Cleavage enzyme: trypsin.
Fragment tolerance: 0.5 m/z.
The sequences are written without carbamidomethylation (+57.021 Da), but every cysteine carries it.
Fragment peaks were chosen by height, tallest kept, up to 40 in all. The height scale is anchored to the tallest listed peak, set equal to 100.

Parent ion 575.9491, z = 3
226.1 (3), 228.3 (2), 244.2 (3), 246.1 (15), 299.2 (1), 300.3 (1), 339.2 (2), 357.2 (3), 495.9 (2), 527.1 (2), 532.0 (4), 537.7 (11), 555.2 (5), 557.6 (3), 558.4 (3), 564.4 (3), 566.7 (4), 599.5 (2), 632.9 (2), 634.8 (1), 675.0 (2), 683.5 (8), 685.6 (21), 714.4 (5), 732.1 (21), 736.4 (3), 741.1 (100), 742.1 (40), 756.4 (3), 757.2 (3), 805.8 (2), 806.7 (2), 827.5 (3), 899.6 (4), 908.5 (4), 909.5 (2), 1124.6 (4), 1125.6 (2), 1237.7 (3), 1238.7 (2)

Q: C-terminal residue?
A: It is lysine (K).

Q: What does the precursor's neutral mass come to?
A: Neutral mass = 3 × (m/z − 1.00728) = 1724.825 Da.

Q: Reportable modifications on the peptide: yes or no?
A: None.

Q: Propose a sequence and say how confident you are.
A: DKITDYYLDHTDVK
Reliability: 0.99

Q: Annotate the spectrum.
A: [(226.1, "b2-H2O"), (228.3, "y2-H2O"), (244.2, "b2"), (246.1, "y2"), (339.2, "b3-H2O"), (357.2, "b3"), (537.7, "y13^3"), (564.4, "b9^2"), (632.9, "b10^2"), (683.5, "b11^2"), (685.6, "y11^2"), (714.4, "y6"), (732.1, "b12-H2O^2"), (736.4, "b6"), (741.1, "b12^2"), (827.5, "y7"), (899.6, "b7")]

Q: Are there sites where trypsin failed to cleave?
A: missed=1; after K2.

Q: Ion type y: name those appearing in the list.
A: y2, y6, y7, y11 and y13.

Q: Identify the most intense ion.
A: m/z 741.1 = b12^2; the first 12 residues (DKITDYYLDHTD), charge 2+.

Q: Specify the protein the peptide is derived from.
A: ATP-dependent Clp protease ATP-binding subunit ClpL (clpL, Q99R88), residues 672 to 685.